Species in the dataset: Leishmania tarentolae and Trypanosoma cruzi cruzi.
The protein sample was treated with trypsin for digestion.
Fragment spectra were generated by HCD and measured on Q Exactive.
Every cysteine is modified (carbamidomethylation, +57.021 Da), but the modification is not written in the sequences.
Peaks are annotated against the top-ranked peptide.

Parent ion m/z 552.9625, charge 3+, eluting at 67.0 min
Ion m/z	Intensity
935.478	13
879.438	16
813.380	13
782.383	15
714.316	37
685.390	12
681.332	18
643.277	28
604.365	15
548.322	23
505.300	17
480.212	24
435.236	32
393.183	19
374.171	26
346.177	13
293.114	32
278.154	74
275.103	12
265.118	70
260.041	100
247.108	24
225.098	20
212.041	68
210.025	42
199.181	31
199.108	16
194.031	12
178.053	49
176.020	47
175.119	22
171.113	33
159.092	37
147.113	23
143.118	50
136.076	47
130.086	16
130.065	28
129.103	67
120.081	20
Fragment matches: 147.113 -> y1 +K; 505.300 -> y4 +TKE; 604.365 -> y5 +V; 225.098 -> b2 +SH; 129.103 -> y1-H2O; 130.086 -> y1-NH3; 159.092 -> Imm-W
Ranking:
  SHGTLWAATQVTKEK [90%]
Chemical formula: C73H117N21O23
Theoretical neutral mass: 1655.8631 Da
Intensity explained: 16%
Cleavages seen: 4 of 14
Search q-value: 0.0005
Taxon: Leishmania tarentolae